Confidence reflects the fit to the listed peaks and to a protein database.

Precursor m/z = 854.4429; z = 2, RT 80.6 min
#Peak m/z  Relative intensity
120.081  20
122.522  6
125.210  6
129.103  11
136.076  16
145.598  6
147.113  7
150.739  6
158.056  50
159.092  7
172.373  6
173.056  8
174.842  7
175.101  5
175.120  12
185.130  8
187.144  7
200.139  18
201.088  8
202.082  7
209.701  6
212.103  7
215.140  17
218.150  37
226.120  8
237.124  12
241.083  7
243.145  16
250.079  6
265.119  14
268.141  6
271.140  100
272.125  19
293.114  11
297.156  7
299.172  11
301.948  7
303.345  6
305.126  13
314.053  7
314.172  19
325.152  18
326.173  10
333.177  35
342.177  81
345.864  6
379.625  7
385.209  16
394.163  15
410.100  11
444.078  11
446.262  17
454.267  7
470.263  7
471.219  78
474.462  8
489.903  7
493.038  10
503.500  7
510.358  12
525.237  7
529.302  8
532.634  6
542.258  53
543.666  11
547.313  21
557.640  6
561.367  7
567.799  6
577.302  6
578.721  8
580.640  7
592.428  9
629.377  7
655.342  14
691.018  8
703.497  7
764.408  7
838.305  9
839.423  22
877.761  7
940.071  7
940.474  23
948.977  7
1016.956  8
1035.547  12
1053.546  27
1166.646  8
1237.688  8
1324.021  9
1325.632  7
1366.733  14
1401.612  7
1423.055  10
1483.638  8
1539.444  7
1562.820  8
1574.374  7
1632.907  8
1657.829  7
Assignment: (carb)-NLAEALLTYETLDAK, probability 99%
Modifications: carbamylation on the N-terminus | Elemental formula: C75H122N18O27 | Theoretical neutral mass: 1706.8727 Da | Matched intensity: 63% | Cleavages seen: 13 of 14 | Residues the ladder does not order: Y9-E10
Ion assignments: 147.11 = y(1) | 218.15 = y(2) | 333.18 = y(3) | 446.26 = y(4) | 547.31 = y(5) | 839.42 = y(7) | 940.47 = y(8) | 1053.55 = y(9) | 1166.65 = y(10) | 1237.69 = y(11) | 1366.73 = y(12) | 158.06 = b(1) | 271.14 = b(2) | 342.18 = b(3) | 471.22 = b(4) | 542.26 = b(5) | 655.34 = b(6) | 129.10 = y(1)-18 | 200.14 = y(2)-18 | 529.30 = y(5)-18 | 1035.55 = y(9)-18 | 325.15 = b(3)-17 | 525.24 = b(5)-17 | 243.15 = a(2) | 185.13 = int(LA) | 187.14 = int(LT-28) | 201.09 = int(AE) | 215.14 = int(LT) | 237.12 = int(TY-28) | 265.12 = int(TY) | 272.13 = int(AEA) | 293.11 = int(YE) | 314.17 = int(LAE) | 385.21 = int(LAEA) | 394.16 = int(TYE) | 136.08 = Imm-Y

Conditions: Species sampled: Homo sapiens. Sample details: clinical group: histologically normal; time: adult; material: monocytes; extract: basic reversed-phase peptide fractionation; method: basic reversed-phase fractionation, LTQ Orbitrap Elite; fraction: 24. Digestion was done with trypsin. MS/MS fragmentation: HCD.